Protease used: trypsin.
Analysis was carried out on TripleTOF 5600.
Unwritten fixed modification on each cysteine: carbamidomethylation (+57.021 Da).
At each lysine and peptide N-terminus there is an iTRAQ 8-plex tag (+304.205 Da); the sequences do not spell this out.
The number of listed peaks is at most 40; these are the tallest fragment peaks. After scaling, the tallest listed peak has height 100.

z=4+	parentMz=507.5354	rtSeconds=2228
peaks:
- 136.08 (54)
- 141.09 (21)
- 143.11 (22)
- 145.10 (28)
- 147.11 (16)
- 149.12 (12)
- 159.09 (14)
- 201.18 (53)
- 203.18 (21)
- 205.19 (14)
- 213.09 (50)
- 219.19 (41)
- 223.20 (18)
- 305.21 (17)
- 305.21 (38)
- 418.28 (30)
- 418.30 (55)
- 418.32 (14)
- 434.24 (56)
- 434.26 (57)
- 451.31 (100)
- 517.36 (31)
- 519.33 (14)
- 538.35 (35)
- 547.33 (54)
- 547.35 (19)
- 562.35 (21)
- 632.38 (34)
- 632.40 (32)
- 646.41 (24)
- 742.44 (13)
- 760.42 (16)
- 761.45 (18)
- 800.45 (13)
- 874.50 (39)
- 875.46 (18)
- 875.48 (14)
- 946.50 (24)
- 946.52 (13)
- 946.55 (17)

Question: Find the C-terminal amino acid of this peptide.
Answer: K, that is, lysine.

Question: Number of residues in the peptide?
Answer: 13 residues in total.

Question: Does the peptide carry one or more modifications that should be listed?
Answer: No reportable modification.

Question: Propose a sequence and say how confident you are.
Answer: LVDENALAPDFSK [very high, 99%]

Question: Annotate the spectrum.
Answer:
y1 +K 451.31
y2 +S 538.35
y4 +DF 800.45
b1 +L 418.30
b2 +V 517.36
b3 +D 632.40
b4 +E 761.45
b5 +N 875.48
b6 +A 946.52

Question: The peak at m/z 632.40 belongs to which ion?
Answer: Ion: b3. m/z: 632.40. Corresponds to the first 3 residues (LVD), charge 1+.

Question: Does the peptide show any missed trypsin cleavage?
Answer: Count: 0.

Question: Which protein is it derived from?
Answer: Multimerin 1 (MMRN1, A0ABI7XW06), residues 1066 to 1078.